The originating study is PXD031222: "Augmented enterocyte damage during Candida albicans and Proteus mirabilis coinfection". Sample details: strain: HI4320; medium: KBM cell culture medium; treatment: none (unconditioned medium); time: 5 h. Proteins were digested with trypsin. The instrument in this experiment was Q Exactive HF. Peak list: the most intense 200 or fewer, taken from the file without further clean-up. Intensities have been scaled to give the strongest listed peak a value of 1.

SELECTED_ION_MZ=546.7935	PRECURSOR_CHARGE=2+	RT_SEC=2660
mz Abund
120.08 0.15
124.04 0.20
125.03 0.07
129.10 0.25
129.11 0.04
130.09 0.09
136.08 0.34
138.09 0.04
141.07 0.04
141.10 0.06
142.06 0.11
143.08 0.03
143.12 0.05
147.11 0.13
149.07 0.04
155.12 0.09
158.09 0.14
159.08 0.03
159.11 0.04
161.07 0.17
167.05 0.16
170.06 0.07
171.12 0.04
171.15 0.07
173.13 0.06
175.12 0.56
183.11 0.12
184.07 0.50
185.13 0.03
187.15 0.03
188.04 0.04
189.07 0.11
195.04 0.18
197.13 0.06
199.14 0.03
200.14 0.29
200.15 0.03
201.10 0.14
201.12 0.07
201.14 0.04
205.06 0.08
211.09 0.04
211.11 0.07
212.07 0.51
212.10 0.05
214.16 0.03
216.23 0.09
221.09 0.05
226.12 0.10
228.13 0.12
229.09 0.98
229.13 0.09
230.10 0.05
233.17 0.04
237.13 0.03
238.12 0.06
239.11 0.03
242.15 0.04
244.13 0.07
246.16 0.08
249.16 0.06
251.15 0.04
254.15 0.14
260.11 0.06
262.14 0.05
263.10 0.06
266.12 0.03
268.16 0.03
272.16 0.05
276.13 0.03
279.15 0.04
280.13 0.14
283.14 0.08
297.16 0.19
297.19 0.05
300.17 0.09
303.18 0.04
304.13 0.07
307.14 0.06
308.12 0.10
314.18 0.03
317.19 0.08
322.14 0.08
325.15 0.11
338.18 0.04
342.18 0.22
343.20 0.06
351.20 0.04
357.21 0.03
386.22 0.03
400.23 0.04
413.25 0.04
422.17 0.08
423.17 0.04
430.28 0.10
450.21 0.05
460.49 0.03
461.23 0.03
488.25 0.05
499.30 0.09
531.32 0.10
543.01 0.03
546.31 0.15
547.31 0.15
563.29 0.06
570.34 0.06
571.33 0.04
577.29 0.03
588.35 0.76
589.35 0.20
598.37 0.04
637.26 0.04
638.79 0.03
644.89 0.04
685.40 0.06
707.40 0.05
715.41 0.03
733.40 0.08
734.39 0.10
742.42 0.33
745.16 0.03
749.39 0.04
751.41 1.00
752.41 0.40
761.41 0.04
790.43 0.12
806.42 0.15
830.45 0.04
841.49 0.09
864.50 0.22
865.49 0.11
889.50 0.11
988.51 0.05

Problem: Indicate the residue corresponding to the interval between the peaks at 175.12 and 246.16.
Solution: The difference is 71.04, which corresponds to alanine (A), residue mass 71.04.

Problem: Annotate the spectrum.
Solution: 129.11 [immonium R] | 136.08 [immonium Y] | 141.07 [internal-GT-H2O] | 143.08 [internal-AA] | 158.09 [y1-NH3] | 159.08 [internal-GT] | 175.12 [y1] | 185.13 [internal-LA] | 200.14 [internal-NI-CO] | 201.10 [a2] | 211.09 [b2-H2O] | 212.07 [b2-NH3] | 221.09 [internal-YG] | 228.13 [internal-NI] | 229.09 [b2] | 229.13 [y2-NH3] | 230.10 [b2 13C] | 246.16 [y2] | 254.15 [internal-GTL-H2O] | 272.16 [internal-GTL] | 300.17 [y3-NH3] | 304.13 [internal-YGT-H2O] | 314.18 [a3] | 317.19 [y3] | 322.14 [internal-YGT] | 325.15 [b3-NH3] | 342.18 [b3] | 343.20 [internal-GTLA] | 357.21 [internal-TLAA] | 413.25 [y4-NH3] | 430.28 [y4] | 531.32 [y5] | 570.34 [y6-H2O] | 588.35 [y6] | 589.35 [y6 13C] | 733.40 [y7-H2O] | 734.39 [y7-NH3] | 751.41 [y7] | 752.41 [y7 13C] | 864.50 [y8]

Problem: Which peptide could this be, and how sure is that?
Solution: NNIYGTLAAR
Estimated probability: 99%

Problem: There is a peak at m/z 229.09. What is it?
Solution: m/z 229.09 is due to b2, that is, the first 2 residues (NN), charge 1+.